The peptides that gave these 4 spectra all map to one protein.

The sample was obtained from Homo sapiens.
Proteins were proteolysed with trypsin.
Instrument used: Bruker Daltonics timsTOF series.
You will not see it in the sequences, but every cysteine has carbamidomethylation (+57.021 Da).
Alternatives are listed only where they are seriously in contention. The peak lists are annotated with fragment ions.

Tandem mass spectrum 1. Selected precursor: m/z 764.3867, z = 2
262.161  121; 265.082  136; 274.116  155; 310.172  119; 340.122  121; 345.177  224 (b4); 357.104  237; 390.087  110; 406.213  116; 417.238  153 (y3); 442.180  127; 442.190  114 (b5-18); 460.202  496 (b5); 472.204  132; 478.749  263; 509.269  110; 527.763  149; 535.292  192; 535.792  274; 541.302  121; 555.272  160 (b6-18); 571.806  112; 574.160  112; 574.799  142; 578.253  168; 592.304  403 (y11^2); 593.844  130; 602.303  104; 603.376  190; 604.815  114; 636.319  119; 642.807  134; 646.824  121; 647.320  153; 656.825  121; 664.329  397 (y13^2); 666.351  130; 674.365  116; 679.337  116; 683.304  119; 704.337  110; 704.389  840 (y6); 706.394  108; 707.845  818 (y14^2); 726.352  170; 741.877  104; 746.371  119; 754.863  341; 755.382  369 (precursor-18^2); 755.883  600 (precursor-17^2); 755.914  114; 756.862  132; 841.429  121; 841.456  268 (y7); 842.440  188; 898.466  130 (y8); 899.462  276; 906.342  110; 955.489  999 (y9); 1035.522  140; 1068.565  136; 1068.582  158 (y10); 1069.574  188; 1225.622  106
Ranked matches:
1. LSGSDLGGHSSLLER [99%]

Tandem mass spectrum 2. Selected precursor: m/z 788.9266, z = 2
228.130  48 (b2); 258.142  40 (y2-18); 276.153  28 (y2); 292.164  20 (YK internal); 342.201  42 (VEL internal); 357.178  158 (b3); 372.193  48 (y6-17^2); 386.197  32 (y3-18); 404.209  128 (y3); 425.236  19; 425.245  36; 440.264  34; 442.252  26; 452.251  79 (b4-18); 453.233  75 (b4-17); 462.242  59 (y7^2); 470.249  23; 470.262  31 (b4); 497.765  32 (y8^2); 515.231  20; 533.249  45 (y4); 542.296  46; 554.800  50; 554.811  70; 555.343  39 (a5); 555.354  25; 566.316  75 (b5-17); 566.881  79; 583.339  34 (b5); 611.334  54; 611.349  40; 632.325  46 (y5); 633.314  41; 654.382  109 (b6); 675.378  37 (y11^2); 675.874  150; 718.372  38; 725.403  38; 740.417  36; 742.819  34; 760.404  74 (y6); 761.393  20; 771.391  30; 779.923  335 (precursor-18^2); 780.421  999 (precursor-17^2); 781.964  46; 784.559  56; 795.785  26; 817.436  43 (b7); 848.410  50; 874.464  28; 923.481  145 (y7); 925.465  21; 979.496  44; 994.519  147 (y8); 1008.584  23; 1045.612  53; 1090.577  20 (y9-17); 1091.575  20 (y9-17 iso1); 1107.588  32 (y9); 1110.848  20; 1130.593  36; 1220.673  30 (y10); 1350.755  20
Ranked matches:
1. QVELLAYKVEQEK [99%]

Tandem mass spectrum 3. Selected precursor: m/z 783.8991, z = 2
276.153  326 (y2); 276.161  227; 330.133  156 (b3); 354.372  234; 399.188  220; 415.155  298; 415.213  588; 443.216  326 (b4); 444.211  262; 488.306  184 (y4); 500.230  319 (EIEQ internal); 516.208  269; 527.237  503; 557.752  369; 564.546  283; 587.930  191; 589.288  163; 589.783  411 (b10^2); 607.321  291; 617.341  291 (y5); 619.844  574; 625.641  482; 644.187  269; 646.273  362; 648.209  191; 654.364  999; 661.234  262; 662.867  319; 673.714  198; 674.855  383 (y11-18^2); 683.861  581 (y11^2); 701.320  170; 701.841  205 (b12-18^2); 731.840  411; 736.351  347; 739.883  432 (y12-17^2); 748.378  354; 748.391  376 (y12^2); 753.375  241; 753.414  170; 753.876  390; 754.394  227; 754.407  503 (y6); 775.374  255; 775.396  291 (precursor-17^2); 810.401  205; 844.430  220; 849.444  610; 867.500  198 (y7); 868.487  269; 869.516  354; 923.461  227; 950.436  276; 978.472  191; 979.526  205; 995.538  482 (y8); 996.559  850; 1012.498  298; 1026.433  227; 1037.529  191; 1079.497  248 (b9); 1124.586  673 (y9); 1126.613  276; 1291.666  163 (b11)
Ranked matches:
1. AEEIEQLHEVIEK [99%]

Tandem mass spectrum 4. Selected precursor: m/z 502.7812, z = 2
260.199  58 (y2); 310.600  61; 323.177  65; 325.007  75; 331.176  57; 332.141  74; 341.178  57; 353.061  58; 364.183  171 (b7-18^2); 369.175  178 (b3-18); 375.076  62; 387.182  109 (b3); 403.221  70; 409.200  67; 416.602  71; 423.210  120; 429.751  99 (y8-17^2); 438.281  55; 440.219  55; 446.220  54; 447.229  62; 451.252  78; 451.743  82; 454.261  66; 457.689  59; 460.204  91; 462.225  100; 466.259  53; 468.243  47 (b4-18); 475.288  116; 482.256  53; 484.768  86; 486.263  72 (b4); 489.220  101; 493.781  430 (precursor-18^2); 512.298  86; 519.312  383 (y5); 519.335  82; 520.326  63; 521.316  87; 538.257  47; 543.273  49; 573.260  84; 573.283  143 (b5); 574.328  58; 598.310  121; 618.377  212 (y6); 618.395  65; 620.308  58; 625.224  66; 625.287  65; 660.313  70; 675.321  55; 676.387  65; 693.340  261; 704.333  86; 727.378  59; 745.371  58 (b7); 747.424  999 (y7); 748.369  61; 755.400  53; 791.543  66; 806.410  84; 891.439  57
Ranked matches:
1. EKEVSATLK [98%]

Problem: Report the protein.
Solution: Pericentrin (PCNT, O95613).